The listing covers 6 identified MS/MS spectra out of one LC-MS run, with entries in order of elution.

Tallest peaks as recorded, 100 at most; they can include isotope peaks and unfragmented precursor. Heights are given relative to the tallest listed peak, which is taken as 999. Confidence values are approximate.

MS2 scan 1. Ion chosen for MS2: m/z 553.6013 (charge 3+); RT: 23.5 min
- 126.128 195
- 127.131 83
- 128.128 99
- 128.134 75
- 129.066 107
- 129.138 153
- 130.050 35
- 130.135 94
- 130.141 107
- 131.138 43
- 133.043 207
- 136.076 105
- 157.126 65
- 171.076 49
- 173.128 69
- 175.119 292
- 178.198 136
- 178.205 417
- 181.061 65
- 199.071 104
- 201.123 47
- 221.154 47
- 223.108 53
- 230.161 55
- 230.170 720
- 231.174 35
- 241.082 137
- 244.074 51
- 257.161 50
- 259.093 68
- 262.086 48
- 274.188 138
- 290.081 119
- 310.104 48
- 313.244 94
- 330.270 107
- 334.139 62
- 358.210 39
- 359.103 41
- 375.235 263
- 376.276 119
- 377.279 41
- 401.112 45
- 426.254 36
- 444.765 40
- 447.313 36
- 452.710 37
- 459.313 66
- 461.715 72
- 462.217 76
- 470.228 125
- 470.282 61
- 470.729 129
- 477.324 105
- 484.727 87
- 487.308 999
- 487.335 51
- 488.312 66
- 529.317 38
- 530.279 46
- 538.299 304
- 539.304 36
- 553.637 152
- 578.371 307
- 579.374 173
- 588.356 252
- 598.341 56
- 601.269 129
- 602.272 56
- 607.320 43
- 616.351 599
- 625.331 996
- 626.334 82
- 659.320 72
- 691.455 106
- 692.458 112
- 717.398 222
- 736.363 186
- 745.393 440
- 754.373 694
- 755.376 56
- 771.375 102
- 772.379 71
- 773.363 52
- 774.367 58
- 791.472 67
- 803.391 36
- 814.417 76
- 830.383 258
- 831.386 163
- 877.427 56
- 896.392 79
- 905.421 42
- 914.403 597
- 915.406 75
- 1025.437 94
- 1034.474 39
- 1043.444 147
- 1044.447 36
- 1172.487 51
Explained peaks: 175.119 is y1 +R, 274.188 is y2 +V, 375.235 is y3 +T, 538.299 is y4 +Y, 625.331 is y5 +S, 754.373 is y6 +E, 914.403 is y7 +C[+57.0215], 1043.444 is y8 +E, 1172.487 is y9 +E, 487.308 is b2 +K[+229.1629]E, 616.351 is b3 +E, 745.393 is b4 +E, 905.421 is b5 +C[+57.0215], 1034.474 is b6 +E, 257.161 is y2-NH3, 358.210 is y3-NH3, 607.320 is y5-H2O, 736.363 is y6-H2O, 896.392 is y7-H2O, 1025.437 is y8-H2O, 470.282 is b2-NH3, 598.341 is b3-H2O, 330.270 is a1, 459.313 is a2, 588.356 is a3, 717.398 is a4, 877.427 is a5, 173.128 is internal TV-CO, 201.123 is internal TV, 241.082 is internal EE-H2O, 259.093 is internal EE, 262.086 is internal EC[+57.0215]-CO, 290.081 is internal EC[+57.0215], 133.043 is immonium C(cam), 136.076 is immonium Y, 230.170 is whole tag, 126.128 is reporter ion, 127.131 is reporter ion, 128.128 is reporter ion, 128.134 is reporter ion, 129.138 is reporter ion, 130.135 is reporter ion, 130.141 is reporter ion, 131.138 is reporter ion, 231.174 is whole tag M+1, 488.312 is b2 M+1, 539.304 is y4 M+1, 626.334 is y5 M+1, 755.376 is y6 M+1, 915.406 is y7 M+1, 1044.447 is y8 M+1
Rank 1: K[+229.1629]EEEC[+57.0215]ESYTVR
Assignment confidence: 0.98

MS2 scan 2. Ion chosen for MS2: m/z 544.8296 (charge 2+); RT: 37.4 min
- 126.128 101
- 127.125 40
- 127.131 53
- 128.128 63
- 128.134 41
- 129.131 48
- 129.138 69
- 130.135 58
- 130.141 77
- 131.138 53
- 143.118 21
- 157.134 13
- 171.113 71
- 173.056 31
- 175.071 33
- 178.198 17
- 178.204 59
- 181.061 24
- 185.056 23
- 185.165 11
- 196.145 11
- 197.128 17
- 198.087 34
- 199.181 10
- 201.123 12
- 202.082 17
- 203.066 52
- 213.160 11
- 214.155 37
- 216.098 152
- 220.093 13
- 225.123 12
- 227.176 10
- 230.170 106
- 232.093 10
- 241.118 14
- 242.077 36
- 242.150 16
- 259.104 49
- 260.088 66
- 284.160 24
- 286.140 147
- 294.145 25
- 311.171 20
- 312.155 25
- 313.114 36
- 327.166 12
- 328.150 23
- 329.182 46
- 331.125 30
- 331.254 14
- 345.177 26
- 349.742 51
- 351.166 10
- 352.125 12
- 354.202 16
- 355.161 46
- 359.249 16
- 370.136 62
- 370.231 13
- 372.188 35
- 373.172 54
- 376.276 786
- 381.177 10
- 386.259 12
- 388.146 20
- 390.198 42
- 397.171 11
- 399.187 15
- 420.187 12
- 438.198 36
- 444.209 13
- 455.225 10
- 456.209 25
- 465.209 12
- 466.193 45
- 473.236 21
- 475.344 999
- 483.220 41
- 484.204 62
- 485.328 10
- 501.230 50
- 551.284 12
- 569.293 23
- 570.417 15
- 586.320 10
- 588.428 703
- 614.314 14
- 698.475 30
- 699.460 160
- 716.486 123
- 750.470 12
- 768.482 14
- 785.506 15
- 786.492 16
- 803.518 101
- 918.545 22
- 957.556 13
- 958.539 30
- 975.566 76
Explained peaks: 376.276 is y1 +K[+229.1629], 475.344 is y2 +V, 588.428 is y3 +L, 716.486 is y4 +Q, 803.518 is y5 +S, 918.545 is y6 +D, 975.566 is y7 +G, 171.113 is b2 +LG, 286.140 is b3 +D, 373.172 is b4 +S, 501.230 is b5 +Q, 614.314 is b6 +L, 359.249 is y1-NH3, 570.417 is y3-H2O, 698.475 is y4-H2O, 699.460 is y4-NH3, 785.506 is y5-H2O, 786.492 is y5-NH3, 957.556 is y7-H2O, 958.539 is y7-NH3, 355.161 is b4-H2O, 483.220 is b5-H2O, 484.204 is b5-NH3, 143.118 is a2, 345.177 is a4, 473.236 is a5, 586.320 is a6, 173.056 is internal GD, 175.071 is internal DS-CO, 185.056 is internal DS-H2O, 185.165 is internal LV-CO, 198.087 is internal SQ-H2O, 203.066 is internal DS, 213.160 is internal LV, 214.155 is internal QL-CO, 216.098 is internal SQ, 242.077 is internal GDS-H2O, 242.150 is internal QL, 260.088 is internal GDS, 311.171 is internal SQL-H2O, 313.114 is internal DSQ-H2O, 329.182 is internal SQL, 331.125 is internal DSQ, 388.146 is internal GDSQ, 444.209 is internal DSQL, 230.170 is whole tag, 126.128 is reporter ion, 127.125 is reporter ion, 127.131 is reporter ion, 128.128 is reporter ion, 128.134 is reporter ion, 129.131 is reporter ion, 129.138 is reporter ion, 130.135 is reporter ion, 130.141 is reporter ion, 131.138 is reporter ion
Rank 1: LGDSQLVK[+229.1629]
Assignment confidence: 0.99

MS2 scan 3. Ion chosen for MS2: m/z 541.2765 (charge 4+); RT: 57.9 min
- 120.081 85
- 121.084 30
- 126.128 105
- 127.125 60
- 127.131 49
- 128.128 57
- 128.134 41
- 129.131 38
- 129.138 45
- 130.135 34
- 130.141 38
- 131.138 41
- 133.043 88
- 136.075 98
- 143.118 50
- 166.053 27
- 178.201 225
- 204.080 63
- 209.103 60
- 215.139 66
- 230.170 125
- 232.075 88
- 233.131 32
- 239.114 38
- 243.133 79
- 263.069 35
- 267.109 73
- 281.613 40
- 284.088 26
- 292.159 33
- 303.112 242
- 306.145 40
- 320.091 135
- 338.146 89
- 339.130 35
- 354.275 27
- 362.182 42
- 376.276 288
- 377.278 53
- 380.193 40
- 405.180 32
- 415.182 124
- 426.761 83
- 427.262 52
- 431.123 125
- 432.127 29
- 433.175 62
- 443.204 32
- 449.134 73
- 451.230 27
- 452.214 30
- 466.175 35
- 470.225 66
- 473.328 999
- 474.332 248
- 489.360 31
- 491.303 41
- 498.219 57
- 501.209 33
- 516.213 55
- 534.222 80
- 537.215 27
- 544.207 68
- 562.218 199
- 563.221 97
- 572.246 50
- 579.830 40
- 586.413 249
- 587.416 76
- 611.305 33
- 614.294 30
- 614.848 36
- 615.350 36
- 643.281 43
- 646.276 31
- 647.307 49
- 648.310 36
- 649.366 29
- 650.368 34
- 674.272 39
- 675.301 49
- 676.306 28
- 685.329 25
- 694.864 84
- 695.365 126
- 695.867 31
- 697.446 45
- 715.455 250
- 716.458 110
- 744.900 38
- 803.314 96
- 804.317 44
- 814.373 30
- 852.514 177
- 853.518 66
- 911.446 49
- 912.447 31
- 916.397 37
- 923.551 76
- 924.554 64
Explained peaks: 376.276 is y1 +K[+229.1629], 473.328 is y2 +P, 586.413 is y3 +L, 715.455 is y4 +E, 852.514 is y5 +H, 426.761 is y5²⁺, 923.551 is y6 +A, 614.848 is y9²⁺ +AAY, 694.864 is y10²⁺ +C[+57.0215], 243.133 is b2 +IE, 415.182 is b4 +GD, 562.218 is b5 +M[+15.9949], 675.301 is b6 +I, 697.446 is y4-H2O, 498.219 is b5-CH4SO, 544.207 is b5-H2O, 611.305 is b6-CH4SO, 916.397 is b8-H2O, 215.139 is a2, 534.222 is a5, 647.307 is a6, 204.080 is internal C[+57.0215]A-CO, 209.103 is internal AH, 232.075 is internal C[+57.0215]A, 239.114 is internal HE-CO, 263.069 is internal DM[+15.9949], 267.109 is internal HE, 303.112 is internal C[+57.0215]AA, 306.145 is internal AAY, 320.091 is internal GDM[+15.9949], 338.146 is internal AHE, 362.182 is internal HEL-H2O, 380.193 is internal HEL, 433.175 is internal GDM[+15.9949]I, 443.204 is internal AYAH, 449.134 is internal EGDM[+15.9949], 451.230 is internal AHEL, 466.175 is internal C[+57.0215]AAY, 501.209 is internal YAHE, 133.043 is immonium C(cam), 136.075 is immonium Y, 230.170 is whole tag, 126.128 is reporter ion, 127.125 is reporter ion, 127.131 is reporter ion, 128.128 is reporter ion, 128.134 is reporter ion, 129.131 is reporter ion, 129.138 is reporter ion, 130.135 is reporter ion, 130.141 is reporter ion, 131.138 is reporter ion, 377.278 is y1 M+1, 427.262 is y5²⁺ M+1, 474.332 is y2 M+1, 563.221 is b5 M+1, 587.416 is y3 M+1, 615.350 is y9²⁺ M+1, 648.310 is a6 M+1, 676.306 is b6 M+1, 695.365 is y10²⁺ M+1, 695.867 is y10²⁺ M+2, 716.458 is y4 M+1, 853.518 is y5 M+1, 924.554 is y6 M+1
Rank 1: IEGDM[+15.9949]IVC[+57.0215]AAYAHELPK[+229.1629]
Assignment confidence: 0.99

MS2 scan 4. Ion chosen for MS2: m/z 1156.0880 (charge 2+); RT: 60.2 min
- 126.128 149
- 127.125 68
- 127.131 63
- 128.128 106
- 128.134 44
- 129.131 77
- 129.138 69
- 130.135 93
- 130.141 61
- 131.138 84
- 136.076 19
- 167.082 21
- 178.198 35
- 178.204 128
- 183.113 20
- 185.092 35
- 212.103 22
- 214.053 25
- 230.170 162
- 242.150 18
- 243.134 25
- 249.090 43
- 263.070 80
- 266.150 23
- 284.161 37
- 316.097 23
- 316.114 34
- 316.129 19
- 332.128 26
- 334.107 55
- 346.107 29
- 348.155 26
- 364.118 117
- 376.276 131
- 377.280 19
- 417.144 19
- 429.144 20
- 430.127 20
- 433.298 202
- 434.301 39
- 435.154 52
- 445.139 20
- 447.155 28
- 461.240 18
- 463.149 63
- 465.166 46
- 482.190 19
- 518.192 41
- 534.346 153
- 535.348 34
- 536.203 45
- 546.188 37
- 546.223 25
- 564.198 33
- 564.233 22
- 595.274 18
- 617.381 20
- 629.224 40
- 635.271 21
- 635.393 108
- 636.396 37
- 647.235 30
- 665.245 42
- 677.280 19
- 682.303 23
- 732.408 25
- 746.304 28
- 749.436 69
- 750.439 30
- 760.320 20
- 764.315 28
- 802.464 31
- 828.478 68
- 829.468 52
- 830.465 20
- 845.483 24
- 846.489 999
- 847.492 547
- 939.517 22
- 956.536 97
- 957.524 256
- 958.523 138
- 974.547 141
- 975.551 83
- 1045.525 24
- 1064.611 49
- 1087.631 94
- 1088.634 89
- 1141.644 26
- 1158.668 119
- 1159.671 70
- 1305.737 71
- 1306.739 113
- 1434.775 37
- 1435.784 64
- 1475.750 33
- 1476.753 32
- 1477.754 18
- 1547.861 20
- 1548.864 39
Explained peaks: 376.276 is y1 +K[+229.1629], 433.298 is y2 +G, 534.346 is y3 +T, 635.393 is y4 +T, 749.436 is y5 +N, 846.489 is y6 +P, 974.547 is y7 +Q, 1087.631 is y8 +I, 1158.668 is y9 +A, 1305.737 is y10 +F, 1434.775 is y11 +E, 1547.861 is y12 +L, 564.233 is b5, 635.271 is b6 +A, 764.315 is b7 +E, 617.381 is y4-H2O, 732.408 is y5-NH3, 828.478 is y6-H2O, 829.468 is y6-NH3, 956.536 is y7-H2O, 957.524 is y7-NH3, 1141.644 is y9-NH3, 183.113 is b2-H2O, 284.161 is b3-H2O, 546.223 is b5-H2O, 746.304 is b7-H2O, 212.103 is internal PN, 242.150 is internal IQ, 243.134 is internal EL, 249.090 is internal TM[+15.9949], 263.070 is internal M[+15.9949]D, 316.114 is internal DAE, 334.107 is internal M[+15.9949]DA, 346.107 is internal TM[+15.9949]D-H2O, 348.155 is internal EFA, 364.118 is internal TM[+15.9949]D, 435.154 is internal TM[+15.9949]DA, 461.240 is internal LEFA, 463.149 is internal M[+15.9949]DAE, 465.166 is internal TTM[+15.9949]D, 230.170 is whole tag, 126.128 is reporter ion, 127.125 is reporter ion, 127.131 is reporter ion, 128.128 is reporter ion, 128.134 is reporter ion, 129.131 is reporter ion, 129.138 is reporter ion, 130.135 is reporter ion, 130.141 is reporter ion, 131.138 is reporter ion, 377.280 is y1 M+1, 434.301 is y2 M+1, 535.348 is y3 M+1, 636.396 is y4 M+1, 750.439 is y5 M+1, 830.465 is y6-NH3 M+1, 847.492 is y6 M+1, 958.523 is y7-NH3 M+1, 975.551 is y7 M+1, 1088.634 is y8 M+1, 1159.671 is y9 M+1, 1435.784 is y11 M+1
Rank 1: VTTM[+15.9949]DAELEFAIQPNTTGK[+229.1629]
Assignment confidence: 0.99

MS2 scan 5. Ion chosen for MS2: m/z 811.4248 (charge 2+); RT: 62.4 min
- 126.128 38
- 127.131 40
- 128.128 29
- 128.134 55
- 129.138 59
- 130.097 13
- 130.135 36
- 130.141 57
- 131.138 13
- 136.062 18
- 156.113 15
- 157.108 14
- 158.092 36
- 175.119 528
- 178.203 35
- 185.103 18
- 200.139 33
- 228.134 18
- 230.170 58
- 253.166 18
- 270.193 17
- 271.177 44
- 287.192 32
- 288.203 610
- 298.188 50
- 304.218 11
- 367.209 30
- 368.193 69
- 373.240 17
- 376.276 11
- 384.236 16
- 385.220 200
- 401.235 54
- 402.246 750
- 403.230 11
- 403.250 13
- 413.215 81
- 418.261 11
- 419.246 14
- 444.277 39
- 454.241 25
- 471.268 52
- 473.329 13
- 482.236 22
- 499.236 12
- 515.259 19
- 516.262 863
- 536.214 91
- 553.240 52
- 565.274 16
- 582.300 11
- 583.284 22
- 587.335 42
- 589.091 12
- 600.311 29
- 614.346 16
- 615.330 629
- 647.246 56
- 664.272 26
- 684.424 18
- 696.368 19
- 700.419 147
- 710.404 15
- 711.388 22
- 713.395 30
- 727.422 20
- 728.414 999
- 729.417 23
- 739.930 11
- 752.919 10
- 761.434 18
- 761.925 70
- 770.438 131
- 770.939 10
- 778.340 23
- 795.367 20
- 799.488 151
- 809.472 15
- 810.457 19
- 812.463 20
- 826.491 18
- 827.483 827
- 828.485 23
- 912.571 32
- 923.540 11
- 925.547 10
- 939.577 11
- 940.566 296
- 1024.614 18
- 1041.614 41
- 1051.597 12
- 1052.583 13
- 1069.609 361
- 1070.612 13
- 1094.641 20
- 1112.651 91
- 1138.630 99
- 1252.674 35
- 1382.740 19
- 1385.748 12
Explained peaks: 175.119 is y1 +R, 288.203 is y2 +L, 402.246 is y3 +N, 553.240 is y4 +C[+47.9847], 795.367 is y6 +IE, 287.192 is b1 +[+229.1629]-G, 401.235 is b2 +N, 516.262 is b3 +D, 615.330 is b4 +V, 728.414 is b5 +L, 827.483 is b6 +V, 940.566 is b7 +I, 1069.609 is b8 +E, 157.108 is y1-H2O, 158.092 is y1-NH3, 270.193 is y2-H2O, 271.177 is y2-NH3, 384.236 is y3-H2O, 385.220 is y3-NH3, 536.214 is y4-NH3, 664.272 is y5-H2O, 778.340 is y6-NH3, 499.236 is b3-NH3, 710.404 is b5-H2O, 711.388 is b5-NH3, 809.472 is b6-H2O, 923.540 is b7-NH3, 1051.597 is b8-H2O, 1052.583 is b8-NH3, 373.240 is a2, 587.335 is a4, 700.419 is a5, 799.488 is a6, 912.571 is a7, 1041.614 is a8, 200.139 is internal NL-CO, 228.134 is internal NL, 230.170 is whole tag, 126.128 is reporter ion, 127.131 is reporter ion, 128.128 is reporter ion, 128.134 is reporter ion, 129.138 is reporter ion, 130.135 is reporter ion, 130.141 is reporter ion, 131.138 is reporter ion, 403.250 is y3 M+1, 729.417 is b5 M+1, 828.485 is b6 M+1, 1070.612 is b8 M+1
Rank 1: [+229.1629]-GNDVLVIEC[+47.9847]NLR
Assignment confidence: 0.90

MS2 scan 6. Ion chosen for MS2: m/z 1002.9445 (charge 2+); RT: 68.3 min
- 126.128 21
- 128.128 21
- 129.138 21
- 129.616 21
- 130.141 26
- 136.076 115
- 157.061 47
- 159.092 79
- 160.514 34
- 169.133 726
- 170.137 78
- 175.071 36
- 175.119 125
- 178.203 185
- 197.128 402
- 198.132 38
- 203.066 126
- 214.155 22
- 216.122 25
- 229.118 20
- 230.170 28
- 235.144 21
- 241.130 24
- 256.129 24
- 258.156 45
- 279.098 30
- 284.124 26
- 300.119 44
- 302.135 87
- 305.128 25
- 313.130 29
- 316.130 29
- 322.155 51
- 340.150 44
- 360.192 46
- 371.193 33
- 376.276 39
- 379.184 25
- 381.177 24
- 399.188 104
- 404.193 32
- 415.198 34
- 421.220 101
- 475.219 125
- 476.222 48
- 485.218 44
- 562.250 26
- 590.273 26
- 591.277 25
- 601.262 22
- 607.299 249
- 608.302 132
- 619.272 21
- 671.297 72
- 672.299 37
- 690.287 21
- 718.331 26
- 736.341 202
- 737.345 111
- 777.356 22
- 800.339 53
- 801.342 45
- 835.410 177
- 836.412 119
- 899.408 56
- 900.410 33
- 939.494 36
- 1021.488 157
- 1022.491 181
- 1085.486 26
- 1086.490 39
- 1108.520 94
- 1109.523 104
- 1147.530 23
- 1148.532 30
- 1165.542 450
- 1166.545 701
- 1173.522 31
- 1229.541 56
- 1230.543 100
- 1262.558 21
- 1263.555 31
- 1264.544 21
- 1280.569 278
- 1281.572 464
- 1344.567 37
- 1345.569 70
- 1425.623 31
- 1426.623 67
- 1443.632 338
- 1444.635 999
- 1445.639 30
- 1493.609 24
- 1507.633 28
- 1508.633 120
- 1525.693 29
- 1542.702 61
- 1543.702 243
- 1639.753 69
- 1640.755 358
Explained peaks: 175.119 is y1 +R, 322.155 is y2 +M[+15.9949], 485.218 is y3 +Y, 671.297 is y4 +W, 800.339 is y5 +E, 899.408 is y6 +V, 1085.486 is y7 +W, 1229.541 is y9 +GS, 1344.567 is y10 +D, 1507.633 is y11 +Y, 203.066 is b2 +SD, 302.135 is b3 +V, 399.188 is b4 +P, 258.156 is y2-CH4SO, 305.128 is y2-NH3, 421.220 is y3-CH4SO, 607.299 is y4-CH4SO, 736.341 is y5-CH4SO, 835.410 is y6-CH4SO, 1021.488 is y7-CH4SO, 1108.520 is y8-CH4SO, 1165.542 is y9-CH4SO, 1280.569 is y10-CH4SO, 1443.632 is y11-CH4SO, 1542.702 is y12-CH4SO, 1639.753 is y13-CH4SO, 284.124 is b3-H2O, 381.177 is b4-H2O, 175.071 is a2, 371.193 is a4, 136.076 is immonium Y, 159.092 is immonium W, 126.128 is reporter ion, 128.128 is reporter ion, 129.138 is reporter ion, 130.141 is reporter ion, 608.302 is y4-CH4SO M+1, 672.299 is y4 M+1, 737.345 is y5-CH4SO M+1, 801.342 is y5 M+1, 836.412 is y6-CH4SO M+1, 900.410 is y6 M+1, 1022.491 is y7-CH4SO M+1, 1109.523 is y8-CH4SO M+1
Rank 1: SDVPVYDGSWVEWYM[+15.9949]R
Assignment confidence: 0.90

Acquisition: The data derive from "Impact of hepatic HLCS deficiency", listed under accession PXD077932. Organism: Mus musculus. Sample details: run type: fraction series; material: liver; genotype: Hlcs floxed; time: 24 h fasted; tmt mix: eGFP-injected control and iCre-injected Hlcs liver knockout; fraction: 20. The protein sample was treated with trypsin for digestion. Spectra were acquired by HCD fragmentation; the instrument was Orbitrap Fusion Lumos.